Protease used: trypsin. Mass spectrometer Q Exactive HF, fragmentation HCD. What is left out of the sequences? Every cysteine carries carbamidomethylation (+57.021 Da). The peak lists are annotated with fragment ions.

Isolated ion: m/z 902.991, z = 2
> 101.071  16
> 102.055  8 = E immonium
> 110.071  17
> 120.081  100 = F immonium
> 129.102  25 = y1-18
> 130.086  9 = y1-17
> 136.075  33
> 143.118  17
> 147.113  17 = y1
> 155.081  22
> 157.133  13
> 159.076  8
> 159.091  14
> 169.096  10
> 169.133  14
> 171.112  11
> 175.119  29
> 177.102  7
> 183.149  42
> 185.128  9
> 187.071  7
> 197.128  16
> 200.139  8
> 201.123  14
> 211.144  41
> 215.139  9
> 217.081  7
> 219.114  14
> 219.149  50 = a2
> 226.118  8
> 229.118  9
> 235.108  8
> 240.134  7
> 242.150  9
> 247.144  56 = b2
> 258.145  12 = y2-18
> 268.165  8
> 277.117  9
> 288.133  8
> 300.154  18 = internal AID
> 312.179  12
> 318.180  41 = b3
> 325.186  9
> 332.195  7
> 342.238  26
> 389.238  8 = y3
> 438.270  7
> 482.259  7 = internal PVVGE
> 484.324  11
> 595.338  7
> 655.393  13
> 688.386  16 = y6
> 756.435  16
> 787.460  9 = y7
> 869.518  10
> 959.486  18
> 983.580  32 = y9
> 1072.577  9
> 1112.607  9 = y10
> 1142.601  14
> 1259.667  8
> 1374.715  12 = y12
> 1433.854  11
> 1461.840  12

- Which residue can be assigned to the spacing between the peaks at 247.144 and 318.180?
  Taking the difference yields 71.036, in agreement with alanine (A), residue mass 71.037.

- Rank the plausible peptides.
  FVAIDFEPVVGEILEK
P(correct): 99%

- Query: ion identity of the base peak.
  Assignment for m/z 120.081: F immonium, i.e. the immonium ion of phenylalanine.

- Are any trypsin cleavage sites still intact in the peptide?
  Missed sites: 0.

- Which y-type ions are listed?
  y1, y3, y6, y7, y9, y10 and y12.